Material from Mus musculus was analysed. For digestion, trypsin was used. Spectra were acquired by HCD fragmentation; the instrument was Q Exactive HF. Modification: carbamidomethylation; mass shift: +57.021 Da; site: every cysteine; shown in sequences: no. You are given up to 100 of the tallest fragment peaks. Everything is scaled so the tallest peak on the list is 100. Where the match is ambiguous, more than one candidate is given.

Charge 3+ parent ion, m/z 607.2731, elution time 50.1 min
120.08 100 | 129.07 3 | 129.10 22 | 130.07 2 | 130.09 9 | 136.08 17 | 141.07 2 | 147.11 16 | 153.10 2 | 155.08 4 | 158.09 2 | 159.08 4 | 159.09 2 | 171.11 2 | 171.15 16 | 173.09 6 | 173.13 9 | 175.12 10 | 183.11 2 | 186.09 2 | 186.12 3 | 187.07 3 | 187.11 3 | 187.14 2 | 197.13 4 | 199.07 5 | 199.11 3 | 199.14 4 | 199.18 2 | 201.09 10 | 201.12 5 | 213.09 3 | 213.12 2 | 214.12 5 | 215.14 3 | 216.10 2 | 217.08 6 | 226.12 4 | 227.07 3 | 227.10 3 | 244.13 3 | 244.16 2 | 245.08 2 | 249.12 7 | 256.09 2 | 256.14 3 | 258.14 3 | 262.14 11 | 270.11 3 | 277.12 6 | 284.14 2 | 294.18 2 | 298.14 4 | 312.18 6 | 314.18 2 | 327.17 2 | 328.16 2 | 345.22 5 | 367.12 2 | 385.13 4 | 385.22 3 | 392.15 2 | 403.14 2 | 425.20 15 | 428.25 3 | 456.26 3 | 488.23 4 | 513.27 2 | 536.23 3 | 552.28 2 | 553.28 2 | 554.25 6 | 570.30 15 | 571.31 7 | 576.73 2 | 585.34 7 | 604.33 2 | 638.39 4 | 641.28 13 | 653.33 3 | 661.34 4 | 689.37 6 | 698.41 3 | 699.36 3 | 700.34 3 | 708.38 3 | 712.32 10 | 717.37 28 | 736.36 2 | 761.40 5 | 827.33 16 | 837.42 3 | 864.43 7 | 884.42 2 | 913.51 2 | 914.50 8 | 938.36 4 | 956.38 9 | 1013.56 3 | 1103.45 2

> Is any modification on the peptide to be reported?
The answer is no.

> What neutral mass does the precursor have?
M = (m/z − 1.00728) × 3 = 1818.797 Da.

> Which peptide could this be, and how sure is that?
1. KGQAAGGFFEDASEYDK	99%

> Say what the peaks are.
Imm-F 120.08, int AG 129.07, y1-H2O 129.10, y1-NH3 130.09, Imm-Y 136.08, int AS-H2O 141.07, y1 147.11, int GQ-CO 158.09, int AS 159.08, int GQ 186.09, b2 186.12, int DA 187.07, int SE-H2O 199.07, int SE 217.08, int ED-H2O 227.07, y2-H2O 244.13, int ED 245.08, int FE-CO 249.12, y2 262.14, int FE 277.12, b3 314.18, int GQAA 328.16, b4 385.22, int FED 392.15, int EDAS 403.14, y3 425.20, b5 456.26, b10-H2O^2 488.23, b6 513.27, y4-H2O 536.23, b7-H2O 552.28, b7-NH3 553.28, y4 554.25, b7 570.30, y5 641.28, a8 689.37, b8-H2O 699.36, b8-NH3 700.34, y6 712.32, b8 717.37, y7 827.33, b9 864.43, y8-H2O 938.36, y8 956.38, y9 1103.45

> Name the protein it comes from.
Probable ATP-dependent RNA helicase DDX27 (Ddx27, Q921N6), residues 166 to 182.